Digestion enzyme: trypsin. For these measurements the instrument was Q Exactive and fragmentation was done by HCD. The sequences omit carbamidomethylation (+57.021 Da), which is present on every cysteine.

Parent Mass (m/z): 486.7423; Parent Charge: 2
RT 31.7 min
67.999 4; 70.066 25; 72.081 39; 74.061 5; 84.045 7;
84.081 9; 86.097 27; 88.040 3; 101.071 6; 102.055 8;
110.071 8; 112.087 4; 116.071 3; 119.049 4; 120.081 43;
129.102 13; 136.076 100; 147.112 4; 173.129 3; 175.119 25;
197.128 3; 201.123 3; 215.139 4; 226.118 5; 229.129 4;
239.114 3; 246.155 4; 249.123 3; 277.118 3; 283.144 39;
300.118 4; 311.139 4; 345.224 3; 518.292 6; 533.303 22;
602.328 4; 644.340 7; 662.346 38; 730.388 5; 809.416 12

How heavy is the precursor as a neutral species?
971.470 Da, obtained as 2 × (m/z − 1.00728).

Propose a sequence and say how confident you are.
YFESTVAR 0.99

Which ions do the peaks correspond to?
175.119: y_1 +R, 246.155: y_2 +A, 345.224: y_3 +V, 533.303: y_5 +ST, 662.346: y_6 +E, 809.416: y_7 +F, 311.139: b_2 +YF, 229.129: y_2-NH3, 644.340: y_6-H2O, 283.144: a_2, 173.129: internal-TV-CO, 201.123: internal-TV, 249.123: internal-FE-CO, 277.118: internal-FE, 72.081: immonium V, 74.061: immonium T, 84.045: immonium E-H2O, 102.055: immonium E, 112.087: immonium R-NH3, 120.081: immonium F, 136.076: immonium Y

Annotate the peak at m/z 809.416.
The ion y_7 gives the peak at m/z 809.416; it corresponds to the last 7 residues (FESTVAR), charge 1+.

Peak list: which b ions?
b2.